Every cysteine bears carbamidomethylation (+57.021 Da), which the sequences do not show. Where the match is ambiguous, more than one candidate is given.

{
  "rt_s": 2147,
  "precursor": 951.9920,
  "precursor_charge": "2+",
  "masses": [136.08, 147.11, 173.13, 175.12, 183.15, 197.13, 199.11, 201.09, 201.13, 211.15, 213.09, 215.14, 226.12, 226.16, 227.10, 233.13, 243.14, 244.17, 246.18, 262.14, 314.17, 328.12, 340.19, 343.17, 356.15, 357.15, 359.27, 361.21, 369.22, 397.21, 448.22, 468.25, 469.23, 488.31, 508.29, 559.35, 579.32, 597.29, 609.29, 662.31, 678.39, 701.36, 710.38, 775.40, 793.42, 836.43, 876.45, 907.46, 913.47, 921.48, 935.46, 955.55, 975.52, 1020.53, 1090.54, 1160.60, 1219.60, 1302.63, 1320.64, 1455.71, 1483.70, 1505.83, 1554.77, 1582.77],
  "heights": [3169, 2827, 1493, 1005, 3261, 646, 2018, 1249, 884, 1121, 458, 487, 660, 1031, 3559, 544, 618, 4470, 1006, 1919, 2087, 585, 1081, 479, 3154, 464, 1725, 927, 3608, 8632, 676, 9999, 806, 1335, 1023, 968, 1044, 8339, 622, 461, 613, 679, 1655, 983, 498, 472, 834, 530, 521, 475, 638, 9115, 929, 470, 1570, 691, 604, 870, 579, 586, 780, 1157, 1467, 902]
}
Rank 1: PIPEELGM[+15.9949]VQDVAFVDK (confidence 0.85)
Chemical formula: C85H135N19O28S | Calculated mass: 1901.9445 Da | Explained intensity: 15% | Bonds covered: 10 of 16 | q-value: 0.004 | Precursor neutral mass: 1901.969 Da
What each peak is: 147.11 (y1); 183.15 (a2); 211.15 (b2); 262.14 (y2); 361.21 (y3); 508.29 (y4); 579.32 (y5); 678.39 (y6); 775.40 (y7-H2O); 793.42 (y7); 921.48 (y8); 1020.53 (y9); 1160.60 (y11-CH4SO)

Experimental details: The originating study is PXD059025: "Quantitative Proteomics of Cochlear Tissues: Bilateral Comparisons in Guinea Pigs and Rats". Organisms in this study: Rattus norvegicus and Cavia porcellus. Recorded for this sample: run type: fraction series; material: cochlea (whole tissue); health: healthy; extract: SDS-PAGE in-gel trypsin digest; fraction: gel slice 4. The enzyme used for digestion was trypsin. Acquired on Q Exactive with HCD.